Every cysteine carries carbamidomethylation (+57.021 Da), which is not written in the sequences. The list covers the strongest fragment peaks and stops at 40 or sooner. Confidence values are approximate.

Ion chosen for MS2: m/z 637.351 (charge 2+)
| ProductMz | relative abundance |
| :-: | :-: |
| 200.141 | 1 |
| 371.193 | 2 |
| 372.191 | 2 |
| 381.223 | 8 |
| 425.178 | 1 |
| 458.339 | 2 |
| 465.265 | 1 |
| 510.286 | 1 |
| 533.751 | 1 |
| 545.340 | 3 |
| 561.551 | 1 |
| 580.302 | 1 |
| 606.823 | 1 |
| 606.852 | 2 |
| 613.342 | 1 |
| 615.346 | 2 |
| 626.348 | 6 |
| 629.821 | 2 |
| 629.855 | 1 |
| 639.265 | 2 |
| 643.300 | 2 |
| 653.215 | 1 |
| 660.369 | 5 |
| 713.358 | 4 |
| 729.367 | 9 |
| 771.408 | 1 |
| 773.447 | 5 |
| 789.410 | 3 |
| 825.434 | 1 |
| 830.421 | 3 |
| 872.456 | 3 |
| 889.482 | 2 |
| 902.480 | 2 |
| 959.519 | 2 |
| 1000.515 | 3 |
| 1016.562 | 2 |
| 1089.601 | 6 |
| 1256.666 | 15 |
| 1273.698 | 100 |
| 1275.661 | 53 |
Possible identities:
* RTGWLDTVAVR - very likely, 90%
Elemental formula: C56H92N18O16
Calculated monoisotopic mass: 1272.6939 Da
Share of listed intensity explained: 50%
Bond coverage: 7 of 10
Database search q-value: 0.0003
From protein: Adenylosuccinate synthetase (purA, P0A7D6)
Position in protein: 307-317
Species: Escherichia coli
Order not fixed by the main ion series: R1-T2, V8-A9, V10-R11
Matched peaks: 545.340 is y5, 660.369 is y6, 729.367 is b6, 773.447 is y7, 830.421 is b7, 959.519 is y8, 1000.515 is b9, 1016.562 is y9, 1273.698 is p

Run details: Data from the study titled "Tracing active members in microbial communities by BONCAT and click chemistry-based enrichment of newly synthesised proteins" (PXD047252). Organisms in this study: Saccharomyces cerevisiae and Escherichia coli str. K-12 substr. W3110. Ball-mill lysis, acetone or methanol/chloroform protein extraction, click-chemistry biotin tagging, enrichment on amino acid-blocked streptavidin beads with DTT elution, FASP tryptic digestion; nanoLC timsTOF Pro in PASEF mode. Proteolysis: trypsin. Note that the instrument was Bruker Daltonics timsTOF series.